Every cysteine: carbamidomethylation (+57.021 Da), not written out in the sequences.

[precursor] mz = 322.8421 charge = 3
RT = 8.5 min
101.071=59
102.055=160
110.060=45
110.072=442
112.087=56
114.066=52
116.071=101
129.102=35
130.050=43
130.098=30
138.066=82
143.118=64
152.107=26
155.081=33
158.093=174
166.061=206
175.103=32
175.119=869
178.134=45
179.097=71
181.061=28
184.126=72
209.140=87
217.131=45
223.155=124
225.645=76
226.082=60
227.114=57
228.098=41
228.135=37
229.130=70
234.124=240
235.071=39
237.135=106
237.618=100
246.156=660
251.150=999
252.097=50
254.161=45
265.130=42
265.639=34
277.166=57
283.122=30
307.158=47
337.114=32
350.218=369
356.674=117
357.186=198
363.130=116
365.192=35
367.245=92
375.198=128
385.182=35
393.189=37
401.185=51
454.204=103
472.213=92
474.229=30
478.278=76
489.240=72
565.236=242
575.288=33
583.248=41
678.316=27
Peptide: LHVQNEAR 99%
Modified residues: none
Elemental formula: C40H67N15O13
Theoretical neutral mass: 965.5043 Da
Error: +0.2 ppm
Share of listed intensity explained: 64%
Backbone bonds with an ion: 6 of 7
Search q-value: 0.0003
Protein's organism: Salmo salar
Stretches of unproven order: L1-H2
Fragment annotation: 101.071 immonium Q | 102.055 immonium E | 110.072 immonium H | 112.087 immonium R-NH3 | 158.093 y1-NH3 | 175.119 y1 | 179.097 y3-H2O(2+) | 209.140 int(HV-CO) | 223.155 a2 | 228.135 int(VQ) | 229.130 y2-NH3 | 237.135 int(HV) | 246.156 y2 | 251.150 b2 | 350.218 b3 | 357.186 y3-H2O | 365.192 int(HVQ) | 375.198 y3 | 472.213 y4-NH3 | 478.278 b4 | 489.240 y4 | 575.288 b5-NH3

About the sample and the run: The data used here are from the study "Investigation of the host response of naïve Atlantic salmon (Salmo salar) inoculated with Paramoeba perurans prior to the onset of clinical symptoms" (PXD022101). Source species: Salmo salar. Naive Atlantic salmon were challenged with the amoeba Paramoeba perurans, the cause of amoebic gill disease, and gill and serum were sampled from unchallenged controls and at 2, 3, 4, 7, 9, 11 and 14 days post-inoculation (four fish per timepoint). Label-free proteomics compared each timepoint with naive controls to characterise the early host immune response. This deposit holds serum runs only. The sample: material: blood serum. The digest was prepared with trypsin. These are HCD spectra acquired on Q Exactive.